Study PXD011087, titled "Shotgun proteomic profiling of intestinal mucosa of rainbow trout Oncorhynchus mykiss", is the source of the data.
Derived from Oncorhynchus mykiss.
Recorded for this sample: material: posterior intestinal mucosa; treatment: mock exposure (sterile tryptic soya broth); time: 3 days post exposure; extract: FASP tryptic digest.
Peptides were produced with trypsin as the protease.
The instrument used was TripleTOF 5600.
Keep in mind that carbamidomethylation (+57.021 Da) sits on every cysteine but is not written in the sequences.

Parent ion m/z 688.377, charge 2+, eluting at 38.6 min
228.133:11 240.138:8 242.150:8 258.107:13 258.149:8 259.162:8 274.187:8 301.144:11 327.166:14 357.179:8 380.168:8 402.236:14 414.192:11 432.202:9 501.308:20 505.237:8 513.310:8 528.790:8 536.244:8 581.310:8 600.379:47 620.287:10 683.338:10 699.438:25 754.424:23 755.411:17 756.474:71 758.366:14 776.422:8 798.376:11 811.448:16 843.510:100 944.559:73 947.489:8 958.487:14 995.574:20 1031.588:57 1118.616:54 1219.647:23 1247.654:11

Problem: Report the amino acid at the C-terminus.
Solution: R, that is, arginine.

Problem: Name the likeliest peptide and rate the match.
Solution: GVTSSTSGVVVQVR (confident)

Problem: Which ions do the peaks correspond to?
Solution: 274.187 = y2 | 501.308 = y4 | 600.379 = y5 | 699.438 = y6 | 756.474 = y7 | 843.510 = y8 | 944.559 = y9 | 1031.588 = y10 | 1118.616 = y11 | 1219.647 = y12 | 258.149 = b3 | 432.202 = b5 | 620.287 = b7 | 240.138 = b3-H2O | 327.166 = b4-H2O | 414.192 = b5-H2O | 758.366 = b9-H2O | 228.133 = int VQ